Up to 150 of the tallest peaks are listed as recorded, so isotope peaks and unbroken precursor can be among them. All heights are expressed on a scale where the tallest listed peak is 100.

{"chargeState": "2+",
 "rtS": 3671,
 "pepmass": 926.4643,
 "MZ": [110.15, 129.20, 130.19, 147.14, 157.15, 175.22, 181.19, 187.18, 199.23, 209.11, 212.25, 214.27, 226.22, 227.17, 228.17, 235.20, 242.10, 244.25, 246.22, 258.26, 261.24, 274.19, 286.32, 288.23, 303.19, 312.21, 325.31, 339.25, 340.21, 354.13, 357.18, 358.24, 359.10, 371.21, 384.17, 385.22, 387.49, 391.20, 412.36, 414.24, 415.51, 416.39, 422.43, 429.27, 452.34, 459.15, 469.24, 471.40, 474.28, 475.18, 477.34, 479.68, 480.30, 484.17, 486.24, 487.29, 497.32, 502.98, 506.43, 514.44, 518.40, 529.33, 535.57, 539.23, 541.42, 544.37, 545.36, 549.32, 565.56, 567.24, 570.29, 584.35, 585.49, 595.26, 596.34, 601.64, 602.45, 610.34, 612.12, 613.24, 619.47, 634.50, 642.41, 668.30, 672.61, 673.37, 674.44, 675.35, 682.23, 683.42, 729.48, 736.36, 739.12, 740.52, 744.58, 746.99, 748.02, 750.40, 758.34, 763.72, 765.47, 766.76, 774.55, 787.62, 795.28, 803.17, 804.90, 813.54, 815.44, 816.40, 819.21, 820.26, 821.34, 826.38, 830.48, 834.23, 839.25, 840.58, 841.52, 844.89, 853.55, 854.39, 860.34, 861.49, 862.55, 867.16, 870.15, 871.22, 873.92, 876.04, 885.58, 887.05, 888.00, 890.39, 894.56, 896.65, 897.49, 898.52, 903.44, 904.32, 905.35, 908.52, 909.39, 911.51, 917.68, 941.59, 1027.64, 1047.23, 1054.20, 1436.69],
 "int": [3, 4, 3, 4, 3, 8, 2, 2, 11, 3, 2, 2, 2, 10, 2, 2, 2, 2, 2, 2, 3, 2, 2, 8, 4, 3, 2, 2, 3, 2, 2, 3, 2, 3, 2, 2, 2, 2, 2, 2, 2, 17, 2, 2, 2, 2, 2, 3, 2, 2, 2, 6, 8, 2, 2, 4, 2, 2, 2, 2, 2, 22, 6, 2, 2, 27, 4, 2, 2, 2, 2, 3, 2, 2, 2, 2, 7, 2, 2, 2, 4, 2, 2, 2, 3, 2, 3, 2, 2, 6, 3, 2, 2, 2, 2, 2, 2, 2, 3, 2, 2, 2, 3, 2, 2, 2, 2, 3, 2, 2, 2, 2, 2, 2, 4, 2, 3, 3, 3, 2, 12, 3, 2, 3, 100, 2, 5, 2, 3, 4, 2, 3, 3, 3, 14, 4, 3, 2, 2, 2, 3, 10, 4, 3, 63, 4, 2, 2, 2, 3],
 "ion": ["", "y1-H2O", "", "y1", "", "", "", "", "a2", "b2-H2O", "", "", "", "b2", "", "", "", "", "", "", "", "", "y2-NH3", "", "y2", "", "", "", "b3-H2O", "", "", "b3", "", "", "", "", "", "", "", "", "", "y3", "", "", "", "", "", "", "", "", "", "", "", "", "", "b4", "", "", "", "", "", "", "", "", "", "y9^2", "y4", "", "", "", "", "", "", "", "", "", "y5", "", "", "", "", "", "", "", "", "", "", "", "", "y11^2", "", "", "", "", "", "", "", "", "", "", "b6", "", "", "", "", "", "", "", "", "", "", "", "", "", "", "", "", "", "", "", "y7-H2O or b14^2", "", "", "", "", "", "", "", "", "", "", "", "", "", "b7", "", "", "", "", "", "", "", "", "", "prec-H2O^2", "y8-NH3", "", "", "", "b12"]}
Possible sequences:
1. (+42.01)-ALMEYDESLRGELRK: 90%
Modified residues: acetylation on the N-terminus | Formula: C79H130N22O27S | Theoretical neutral mass: 1850.9196 Da | Error: -3.0 ppm | Measured neutral mass: 1850.914 Da | Order not fixed by the main ion series: A1-L2, Y5-D6, S8-R10

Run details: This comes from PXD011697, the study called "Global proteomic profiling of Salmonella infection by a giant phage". Sample details: organism: Salmonella enterica serovar Typhimurium; material: cells; medium: M9CA medium with glucose. For digestion, trypsin was used. The mass spectrometer was Orbitrap Fusion Lumos. MS2 resolution: low (0.5 m/z tolerance).